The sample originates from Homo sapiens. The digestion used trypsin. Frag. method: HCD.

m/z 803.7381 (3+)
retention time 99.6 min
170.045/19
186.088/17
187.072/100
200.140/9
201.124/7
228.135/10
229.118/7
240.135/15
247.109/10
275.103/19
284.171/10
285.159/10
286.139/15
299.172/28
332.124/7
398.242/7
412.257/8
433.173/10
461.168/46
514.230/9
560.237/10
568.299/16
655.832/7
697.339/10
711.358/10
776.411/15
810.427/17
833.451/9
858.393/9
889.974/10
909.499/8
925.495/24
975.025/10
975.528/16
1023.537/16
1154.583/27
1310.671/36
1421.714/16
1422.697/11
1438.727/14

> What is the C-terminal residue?
The residue is lysine (K).

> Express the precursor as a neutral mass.
2408.192 Da. Working: subtract the proton mass 1.00728 from the m/z, then multiply by 3.

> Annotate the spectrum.
internal-AN = 186.088 | internal-GE = 187.072 | internal-NL-28 = 200.140 | internal-EV-28 = 201.124 | internal-NL = 228.135 | internal-EV = 229.118 | a2 = 247.109 | b2 = 275.103 | y2 = 284.171 | internal-VAN = 285.159 | internal-GEV = 286.139 | internal-ANL = 299.172 | b3 = 332.124 | internal-VANL = 398.242 | internal-ANLL = 412.257 | a4 = 433.173 | b4 = 461.168 | b5 = 560.237 | y4 = 568.299 | y11^2 = 655.832 | y5 = 697.339 | y12-17^2 = 711.358 | y13^2 = 776.411 | y6 = 810.427 | b8 = 858.393 | y15^2 = 889.974 | y7 = 909.499 | y16^2 = 925.495 | y17^2 = 975.025 | y17^2 iso1 = 975.528 | y8 = 1023.537 | y9 = 1154.583 | y11 = 1310.671 | y12-17 = 1421.714 | y12 = 1438.727

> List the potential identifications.
* (-17.03)-QYGEVANLLQGVMNVLEHFHK: 99%

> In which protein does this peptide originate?
Vacuolar protein sorting-associated protein 53 homolog (VPS53, Q5VIR6), residues 170 to 190.

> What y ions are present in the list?
y2, y4, y5, y6, y7, y8, y9, y11, y12, y13, y15, y16 and y17.

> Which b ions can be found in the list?
b2, b3, b4, b5 and b8.

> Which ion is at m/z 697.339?
m/z 697.339 is identified as y5, representing the last 5 residues (EHFHK), charge 1+.